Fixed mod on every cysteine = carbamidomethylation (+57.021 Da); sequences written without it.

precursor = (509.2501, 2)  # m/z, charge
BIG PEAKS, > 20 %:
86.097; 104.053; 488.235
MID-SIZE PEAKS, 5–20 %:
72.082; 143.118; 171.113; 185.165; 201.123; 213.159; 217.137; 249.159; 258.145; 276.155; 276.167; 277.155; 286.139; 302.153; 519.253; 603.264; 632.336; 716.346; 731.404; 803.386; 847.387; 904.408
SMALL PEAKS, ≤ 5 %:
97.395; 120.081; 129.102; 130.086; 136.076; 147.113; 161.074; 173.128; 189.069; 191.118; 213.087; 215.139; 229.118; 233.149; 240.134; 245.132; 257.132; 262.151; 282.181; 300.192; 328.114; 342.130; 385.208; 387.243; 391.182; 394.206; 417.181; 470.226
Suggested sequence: LGMIDPDEK, probability 99%
Calculated mass: 1016.4848 Da
Precursor error: +0.8 ppm
Intensity explained: 71%
Bonds covered: 8 of 8
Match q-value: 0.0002
From protein: Thioredoxin domain-containing protein (PLOB_00000674, A0ABN8N4E5)
Protein positions: 112-120
Neutral mass: 1016.486 Da
Residues whose order the peaks leave open: none
Labelled peaks: imm L/I (86.097), imm M (104.053), y1-18 (129.102), y1-17 (130.086), a2 (143.118), y1 (147.113), int(GM-28) (161.074), b2 (171.113), int(GM) (189.069), int(ID-28) (201.123), int(DP) (213.087), int(MI-28) (217.137), int(ID) (229.118), int(MI) (245.132), y2-18 (258.145), y2 (276.155), b3 (302.153), int(DPD) (328.114), int(PDE) (342.130), y3 (391.182), int(GMID) (417.181), y4-18 (470.226), y4 (488.235), y5 (603.264), y6 (716.346), y7 (847.387), y8 (904.408)

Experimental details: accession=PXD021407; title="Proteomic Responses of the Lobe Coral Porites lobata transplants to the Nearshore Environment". This sample is of Porites lobata origin. Sample conditions: material: coral fragment; extract: host S9 post-mitochondrial protein fraction, tryptic digest. The digest was prepared with trypsin. Mass spectrometer Q Exactive, fragmentation HCD.